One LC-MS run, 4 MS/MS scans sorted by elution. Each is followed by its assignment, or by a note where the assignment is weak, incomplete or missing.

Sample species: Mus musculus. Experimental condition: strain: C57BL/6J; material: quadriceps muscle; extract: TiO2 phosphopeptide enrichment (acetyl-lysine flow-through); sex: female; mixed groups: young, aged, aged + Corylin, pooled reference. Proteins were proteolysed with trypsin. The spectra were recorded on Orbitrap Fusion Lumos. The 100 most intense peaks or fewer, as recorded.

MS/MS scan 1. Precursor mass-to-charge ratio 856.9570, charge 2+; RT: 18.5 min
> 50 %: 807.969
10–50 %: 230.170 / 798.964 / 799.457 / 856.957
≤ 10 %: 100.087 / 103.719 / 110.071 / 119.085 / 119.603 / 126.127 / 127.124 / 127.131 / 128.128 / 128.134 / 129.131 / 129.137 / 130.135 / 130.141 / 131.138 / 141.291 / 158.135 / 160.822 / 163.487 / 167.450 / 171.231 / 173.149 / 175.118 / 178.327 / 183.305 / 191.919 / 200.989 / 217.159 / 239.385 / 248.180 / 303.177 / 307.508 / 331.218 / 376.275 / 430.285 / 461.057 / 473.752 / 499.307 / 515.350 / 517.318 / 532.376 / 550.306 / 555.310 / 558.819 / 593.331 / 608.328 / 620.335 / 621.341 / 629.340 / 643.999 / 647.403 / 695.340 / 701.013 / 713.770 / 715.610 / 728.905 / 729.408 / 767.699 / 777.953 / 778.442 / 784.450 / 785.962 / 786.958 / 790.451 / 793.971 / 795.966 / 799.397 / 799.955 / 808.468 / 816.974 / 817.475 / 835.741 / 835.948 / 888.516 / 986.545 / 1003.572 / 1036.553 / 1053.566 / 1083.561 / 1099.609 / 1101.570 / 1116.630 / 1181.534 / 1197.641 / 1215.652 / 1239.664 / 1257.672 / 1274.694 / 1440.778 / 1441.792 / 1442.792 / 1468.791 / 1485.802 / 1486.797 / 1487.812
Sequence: [TMT6plex]-TVS[Phospho]PSREDRK[TMT6plex]
Assignment confidence: 0.99
Other contenders: none in contention
Protein's organism: Mus musculus
Order not shown by the fragments: P4-E7
Peak assignments: precursor-H3PO4^2 807.969, precursor^2 856.957, cleaved tag 230.170, precursor-H3PO4^2 iso1 808.468, reporter 129.131, y2 532.376, reporter 128.134, reporter 130.135, reporter 129.137, reporter 130.141, reporter 127.131, reporter 128.128, b8-H3PO4 1083.561, y1 376.275, b3-H3PO4 499.307, reporter 126.127, reporter 131.138, reporter 127.124, b9-H3PO4^2 620.335, b9-H3PO4 1239.664, y7 1116.630, b1 331.218, y3 647.403, y7^2 558.819, y8-H3PO4^2 593.331, b8 1181.534, y7-NH3^2 550.306, y7-NH3 1099.609, y2-NH3 515.350, b2 430.285

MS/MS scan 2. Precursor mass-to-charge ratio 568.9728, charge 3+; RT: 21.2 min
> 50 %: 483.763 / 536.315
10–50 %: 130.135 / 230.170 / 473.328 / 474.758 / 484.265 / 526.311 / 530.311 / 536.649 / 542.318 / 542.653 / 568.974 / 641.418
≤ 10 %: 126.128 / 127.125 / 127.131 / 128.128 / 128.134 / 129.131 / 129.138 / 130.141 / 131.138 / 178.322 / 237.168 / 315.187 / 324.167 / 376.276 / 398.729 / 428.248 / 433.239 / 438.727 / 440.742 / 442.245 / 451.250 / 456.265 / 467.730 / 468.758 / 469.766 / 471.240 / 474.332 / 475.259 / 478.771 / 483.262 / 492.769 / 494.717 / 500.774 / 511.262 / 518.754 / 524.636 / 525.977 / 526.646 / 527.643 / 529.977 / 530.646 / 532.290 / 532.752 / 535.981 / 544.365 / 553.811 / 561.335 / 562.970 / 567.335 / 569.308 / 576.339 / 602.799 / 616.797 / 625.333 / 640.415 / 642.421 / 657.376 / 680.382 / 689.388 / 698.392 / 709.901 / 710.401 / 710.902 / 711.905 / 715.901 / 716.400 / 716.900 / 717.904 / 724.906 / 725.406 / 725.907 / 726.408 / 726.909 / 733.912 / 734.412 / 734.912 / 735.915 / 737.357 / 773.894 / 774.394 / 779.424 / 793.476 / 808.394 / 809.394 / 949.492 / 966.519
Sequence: [TMT6plex]-PEPSRST[Phospho]PAPK[TMT6plex]
Assignment confidence: 0.75
Other contenders: [TMT6plex]-PEPSRS[Phospho]TPAPK[TMT6plex] [0.25]
These differ only in where the modification sits.
Protein's organism: Mus musculus
Peak assignments, assuming the first: b7-H3PO4^2 483.763, precursor-H3PO4^3 536.315, y2 473.328, y4 641.418, precursor^3 568.974, b7-H3PO4^2 iso1 484.265, precursor-H3PO4^3 iso1 536.649, reporter 130.135, cleaved tag 230.170, b2 456.265, b5^2 398.729, precursor^3 iso1 569.308, reporter 130.141, reporter 128.134, reporter 131.138, reporter 129.131, y4 iso1 642.421, b7^2 532.752, reporter 126.128, y3 544.365, reporter 127.131, y1 376.276, reporter 129.138, y2 iso1 474.332, reporter 128.128, b9^2 616.797, precursor-H2O^3 562.970, b6^2 442.245, y9-H3PO4^2 576.339, b5-NH3 779.424, b7-H3PO4 966.519, y2^2 237.168, reporter 127.125, b6-H2O^2 433.239, b8-H3PO4^2 532.290, y9^2 625.333

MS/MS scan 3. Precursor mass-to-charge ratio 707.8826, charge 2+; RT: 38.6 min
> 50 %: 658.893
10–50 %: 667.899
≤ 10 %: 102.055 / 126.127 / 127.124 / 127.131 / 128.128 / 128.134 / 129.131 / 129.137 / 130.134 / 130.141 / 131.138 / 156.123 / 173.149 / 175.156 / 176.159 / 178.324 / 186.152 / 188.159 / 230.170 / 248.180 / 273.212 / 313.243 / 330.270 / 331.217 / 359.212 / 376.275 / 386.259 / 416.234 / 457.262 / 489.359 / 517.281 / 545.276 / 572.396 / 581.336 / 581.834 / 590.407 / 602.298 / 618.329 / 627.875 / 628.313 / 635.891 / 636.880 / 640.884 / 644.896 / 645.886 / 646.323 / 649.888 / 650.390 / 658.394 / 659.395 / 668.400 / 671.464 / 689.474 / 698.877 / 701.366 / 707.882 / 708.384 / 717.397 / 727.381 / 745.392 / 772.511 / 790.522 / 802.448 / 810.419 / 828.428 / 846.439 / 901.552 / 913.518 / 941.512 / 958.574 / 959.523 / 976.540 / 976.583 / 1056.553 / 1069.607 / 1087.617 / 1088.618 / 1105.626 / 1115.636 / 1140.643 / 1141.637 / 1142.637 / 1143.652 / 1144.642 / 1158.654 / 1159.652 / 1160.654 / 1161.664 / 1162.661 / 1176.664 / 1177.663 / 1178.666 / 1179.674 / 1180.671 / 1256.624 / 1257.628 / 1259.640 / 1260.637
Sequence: [TMT6plex]-EGETVT[Phospho]LK[TMT6plex]
Assignment confidence: 0.99
Other contenders: none in contention
Protein's organism: Mus musculus
Order not shown by the fragments: none
Peak assignments: precursor-H3PO4^2 658.893, precursor^2 707.882, cleaved tag 230.170, b6-H3PO4 828.428, reporter 128.128, precursor-H3PO4^2 iso1 659.395, y2 489.359, y1 376.275, reporter 127.124, reporter 131.138, reporter 130.141, reporter 129.131, reporter 126.127, b3 545.276, reporter 129.137, y7-H3PO4 958.574, b4 646.323, b1 359.212, y3-H3PO4 572.396, reporter 127.131, reporter 128.134, b7-H3PO4 941.512, b5 745.392, y5-H3PO4 772.511, precursor-H2O^2 698.877, reporter 130.134, y4-H3PO4 671.464, a1 331.217, a3 517.281, a5 717.397, b2 416.234, a4 618.329, y6-H3PO4 901.552, b4-H2O 628.313, b5-H2O 727.381, precursor^2 iso1 708.384, immonium E 102.055, y7 1056.553

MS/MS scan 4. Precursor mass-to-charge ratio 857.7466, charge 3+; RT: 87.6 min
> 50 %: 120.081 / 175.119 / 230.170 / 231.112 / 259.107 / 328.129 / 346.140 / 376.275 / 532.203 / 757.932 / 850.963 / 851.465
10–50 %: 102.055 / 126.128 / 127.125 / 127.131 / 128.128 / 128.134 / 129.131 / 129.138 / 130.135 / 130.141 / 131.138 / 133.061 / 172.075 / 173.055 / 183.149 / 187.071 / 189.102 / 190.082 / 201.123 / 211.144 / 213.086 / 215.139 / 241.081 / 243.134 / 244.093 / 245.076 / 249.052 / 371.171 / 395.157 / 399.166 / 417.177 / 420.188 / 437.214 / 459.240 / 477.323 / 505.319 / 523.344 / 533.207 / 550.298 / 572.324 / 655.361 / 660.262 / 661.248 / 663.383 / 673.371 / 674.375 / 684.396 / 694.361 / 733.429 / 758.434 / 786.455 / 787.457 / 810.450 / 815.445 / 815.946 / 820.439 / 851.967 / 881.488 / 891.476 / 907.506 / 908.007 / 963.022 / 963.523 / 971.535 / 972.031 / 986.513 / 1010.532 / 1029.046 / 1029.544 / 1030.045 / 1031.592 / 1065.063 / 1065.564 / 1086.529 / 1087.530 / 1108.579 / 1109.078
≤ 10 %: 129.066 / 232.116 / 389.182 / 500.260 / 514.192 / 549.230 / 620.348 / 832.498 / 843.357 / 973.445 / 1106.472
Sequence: [Acetyl]-S[Phospho]FSADQIADFK[TMT6plex]EAFLLFDR
Assignment confidence: 0.60
Other contenders: [Acetyl]-SFS[Phospho]ADQIADFK[TMT6plex]EAFLLFDR [0.35]
These differ only in where the modification sits.
Peak assignments, assuming the first: y12^2 850.963, y10^2 757.932, immonium F 120.081, cleaved tag 230.170, y12^2 iso1 851.465, b2-H3PO4 259.107, b3-H3PO4 346.140, y1 175.119, b5-H3PO4 532.203, y10^2 iso1 758.434, y13^2 907.506, reporter 128.128, reporter 128.134, y11^2 815.445, reporter 130.141, y13^2 iso1 908.007, reporter 129.138, reporter 127.131, reporter 127.125, reporter 126.128, reporter 131.138, reporter 129.131, y11^2 iso1 815.946, reporter 130.135, y14-NH3^2 iso1 963.523, y7 881.488, immonium E 102.055, y8 1010.532, y6 810.450, y14-NH3^2 963.022, b4-H3PO4 417.177, y5 663.383, y9^2 684.396, y14^2 971.535, y4 550.298, b5-H3PO4 iso1 533.207, y15^2 1029.046, y3 437.214, y12^2 iso2 851.967, y3-NH3 420.188, b6-H3PO4 660.262, b10-H3PO4 1106.472